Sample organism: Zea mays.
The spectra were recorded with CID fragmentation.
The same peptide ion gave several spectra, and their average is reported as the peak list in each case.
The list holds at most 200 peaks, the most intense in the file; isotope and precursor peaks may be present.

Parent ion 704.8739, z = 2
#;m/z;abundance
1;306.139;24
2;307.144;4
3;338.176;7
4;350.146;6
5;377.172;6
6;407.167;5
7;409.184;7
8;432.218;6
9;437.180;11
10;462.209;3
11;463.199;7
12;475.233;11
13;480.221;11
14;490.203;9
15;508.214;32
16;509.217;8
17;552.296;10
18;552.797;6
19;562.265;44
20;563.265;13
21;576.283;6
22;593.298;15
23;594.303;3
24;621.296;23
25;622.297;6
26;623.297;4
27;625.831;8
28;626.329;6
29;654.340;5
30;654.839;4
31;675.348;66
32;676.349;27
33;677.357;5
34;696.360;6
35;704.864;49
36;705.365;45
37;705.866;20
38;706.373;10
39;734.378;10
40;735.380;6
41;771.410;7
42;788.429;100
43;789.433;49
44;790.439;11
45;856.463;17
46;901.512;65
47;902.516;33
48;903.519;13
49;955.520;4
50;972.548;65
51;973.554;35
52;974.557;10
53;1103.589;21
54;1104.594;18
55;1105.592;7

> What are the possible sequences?
TGFMAILLSHYR (99%)

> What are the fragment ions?
y2 = 338.18 | y3 = 475.23 | y4 = 562.27 | y5 = 675.35 | y6 = 788.43 | y7 = 901.51 | y8 = 972.55 | y9 = 1103.59 | y9++ = 552.30 | y10++ = 625.83 | y11++ = 654.34 | b3 = 306.14 | b4 = 437.18 | b5 = 508.21 | b6 = 621.30 | b7 = 734.38 | y8-NH3 = 955.52 | b5-H2O = 490.20 | a4 = 409.18 | a5 = 480.22 | a6 = 593.30 | parent++ = 704.86 | internal-FMA = 350.15 | internal-GFMA = 407.17 | b3 M+1 = 307.14 | b5 M+1 = 509.22 | y9++ M+1 = 552.80 | y4 M+1 = 563.27 | a6 M+1 = 594.30 | b6 M+1 = 622.30 | b6 M+2 = 623.30 | y10++ M+1 = 626.33 | y11++ M+1 = 654.84 | y5 M+1 = 676.35 | y5 M+2 = 677.36 | parent++ M+1 = 705.37 | parent++ M+2 = 705.87 | parent++ M+3 = 706.37 | b7 M+1 = 735.38 | y6 M+1 = 789.43 | y6 M+2 = 790.44 | y7 M+1 = 902.52 | y7 M+2 = 903.52 | y8 M+1 = 973.55 | y8 M+2 = 974.56 | y9 M+1 = 1104.59 | y9 M+2 = 1105.59

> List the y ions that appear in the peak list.
y2, y3, y4, y5, y6, y7, y8, y9, y10 and y11.

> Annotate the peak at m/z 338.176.
At m/z 338.176 the ion is y2, which denotes the last 2 residues (YR), charge 1+.

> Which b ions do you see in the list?
b3, b4, b5, b6 and b7.